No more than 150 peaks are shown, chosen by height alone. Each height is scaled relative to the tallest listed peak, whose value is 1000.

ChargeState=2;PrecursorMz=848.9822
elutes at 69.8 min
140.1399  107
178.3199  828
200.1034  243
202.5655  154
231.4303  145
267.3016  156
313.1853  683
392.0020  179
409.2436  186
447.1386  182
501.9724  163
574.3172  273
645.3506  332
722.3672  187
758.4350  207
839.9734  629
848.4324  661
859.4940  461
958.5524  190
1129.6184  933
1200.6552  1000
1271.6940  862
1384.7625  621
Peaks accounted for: 574.3172: y(5), 645.3506: y(6) +A, 758.4350: y(7) +I, 859.4940: y(8) +T, 958.5524: y(9) +V, 1129.6184: y(11) +GN, 1200.6552: y(12) +A, 1271.6940: y(13) +A, 1384.7625: y(14) +L, 200.1034: b(2) +QA, 313.1853: b(3) +L, 409.2436: b(4)-NH3, 722.3672: b(8)-NH3, 839.9734: p-H2O++
Match: QALLAAGNVTIAGLQEK
Estimated confidence: high, 99%
Modified residues: none; Molecular formula: C74H129N21O24; Calculated mass: 1695.9519 Da; Precursor mass error: -1.2 ppm; Intensity explained: 73%; Cleavages seen: 10 of 16; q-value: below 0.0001; Order not shown by the fragments: Q1-A2, G7-N8, G13-K17

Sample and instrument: The study's record names Yarrowia lipolytica and Rhodotorula toruloides. Experimental condition: strain: IFO0880; material: cells; method: label-free data-dependent acquisition, Orbitrap Fusion Lumos. For digestion, trypsin was used. Precursors were fragmented using HCD.